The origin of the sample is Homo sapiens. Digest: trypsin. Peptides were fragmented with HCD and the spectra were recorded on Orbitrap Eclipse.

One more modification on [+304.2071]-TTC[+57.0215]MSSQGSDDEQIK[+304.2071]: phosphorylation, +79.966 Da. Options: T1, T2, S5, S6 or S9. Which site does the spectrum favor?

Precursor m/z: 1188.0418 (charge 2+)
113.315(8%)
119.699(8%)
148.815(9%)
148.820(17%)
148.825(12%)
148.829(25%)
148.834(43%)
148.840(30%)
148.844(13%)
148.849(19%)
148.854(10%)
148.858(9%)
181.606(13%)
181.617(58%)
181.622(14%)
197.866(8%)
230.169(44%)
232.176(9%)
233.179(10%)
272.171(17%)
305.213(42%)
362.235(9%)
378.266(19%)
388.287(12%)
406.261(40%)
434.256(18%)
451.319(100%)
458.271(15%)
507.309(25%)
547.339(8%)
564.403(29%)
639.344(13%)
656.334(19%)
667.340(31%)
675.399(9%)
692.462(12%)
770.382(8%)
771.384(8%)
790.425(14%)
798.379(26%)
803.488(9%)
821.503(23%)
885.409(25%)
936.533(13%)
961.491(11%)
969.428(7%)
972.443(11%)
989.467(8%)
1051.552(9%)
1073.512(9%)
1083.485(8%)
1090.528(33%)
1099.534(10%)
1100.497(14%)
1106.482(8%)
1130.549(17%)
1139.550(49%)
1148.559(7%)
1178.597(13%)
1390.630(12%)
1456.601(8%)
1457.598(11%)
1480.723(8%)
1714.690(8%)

So it is S9: [+304.2071]-TTC[+57.0215]MSSQGS[+79.9663]DDEQIK[+304.2071]. Modification at S9 explains b6+ at 972.443 and b7+ at 1100.497; modification at S6 does not. For b5+ at 885.409, b6+ at 972.443 and b7+ at 1100.497, S9 gives a match and placement on S5 gives none. Ion evidence (b2+ at 507.309, b3+ at 667.340 and b4+ at 798.379) fits S9, not T2.

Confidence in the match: 99%
Ion assignments: 305.213 [whole tag] | 378.266 [a1+] | 406.261 [b1+] | 451.319 [y1+] | 507.309 [b2+] | 564.403 [y2+] | 639.344 [a3+] | 667.340 [b3+] | 692.462 [y3+] | 770.382 [a4+] | 771.384 [a4+ 13C] | 798.379 [b4+] | 803.488 [y4-H2O+] | 821.503 [y4+] | 885.409 [b5+] | 936.533 [y5+] | 972.443 [b6+] | 1051.552 [y6+] | 1100.497 [b7+] | 1456.601 [b11-H3PO4+] | 1457.598 [b11-H3PO4+ 13C]